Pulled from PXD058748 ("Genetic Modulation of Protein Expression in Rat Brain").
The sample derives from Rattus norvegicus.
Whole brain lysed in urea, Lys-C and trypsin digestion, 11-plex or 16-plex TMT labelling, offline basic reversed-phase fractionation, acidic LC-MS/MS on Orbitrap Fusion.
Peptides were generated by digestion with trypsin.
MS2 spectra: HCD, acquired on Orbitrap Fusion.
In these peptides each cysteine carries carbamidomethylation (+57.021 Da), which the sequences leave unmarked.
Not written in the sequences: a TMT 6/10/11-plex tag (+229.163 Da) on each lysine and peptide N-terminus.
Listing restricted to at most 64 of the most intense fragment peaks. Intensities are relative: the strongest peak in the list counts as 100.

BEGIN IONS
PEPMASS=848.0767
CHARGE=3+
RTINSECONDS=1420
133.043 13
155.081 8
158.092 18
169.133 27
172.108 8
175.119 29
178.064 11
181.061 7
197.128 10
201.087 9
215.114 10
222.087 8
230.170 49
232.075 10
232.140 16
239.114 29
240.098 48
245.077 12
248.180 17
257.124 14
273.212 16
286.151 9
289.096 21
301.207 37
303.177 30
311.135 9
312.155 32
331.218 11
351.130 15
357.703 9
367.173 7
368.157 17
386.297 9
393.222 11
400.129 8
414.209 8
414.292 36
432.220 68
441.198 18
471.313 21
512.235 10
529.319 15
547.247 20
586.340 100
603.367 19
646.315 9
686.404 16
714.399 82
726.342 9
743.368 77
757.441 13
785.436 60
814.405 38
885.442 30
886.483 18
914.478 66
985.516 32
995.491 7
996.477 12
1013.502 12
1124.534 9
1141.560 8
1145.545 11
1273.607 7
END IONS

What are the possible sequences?
ALGDQAEACQQQQAAPVDEAGR (prob. 0.99)

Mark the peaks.
mz,ion
133.043,immonium C(cam)
158.092,y_1-NH3+
169.133,int. PV-CO
175.119,y_1+
197.128,int. PV
201.087,int. AE
215.114,y_2-NH3+
230.170,whole tag
232.075,int. AC
232.140,y_2+
245.077,int. DE
257.124,int. QQ
273.212,a_1+
286.151,y_3-NH3+
289.096,int. CQ
301.207,b_1+
303.177,y_3+
312.155,int. PVD
386.297,a_2+
414.209,y_4-H2O+
414.292,b_2+
432.220,y_4+
441.198,int. PVDE
471.313,b_3+
512.235,int. PVDEA
547.247,y_5+
586.340,b_4+
646.315,y_6+
686.404,a_5+
714.399,b_5+
726.342,y_7-NH3+
743.368,y_7+
757.441,a_6+
785.436,b_6+
814.405,y_8+
885.442,y_9+
886.483,a_7+
914.478,b_7+
985.516,b_8+
995.491,y_10-H2O+
996.477,y_10-NH3+
1013.502,y_10+
1124.534,y_11-NH3+
1141.560,y_11+
1145.545,b_9+
1273.607,b_10+

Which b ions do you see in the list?
b1, b2, b3, b4, b5, b6, b7, b8, b9 and b10.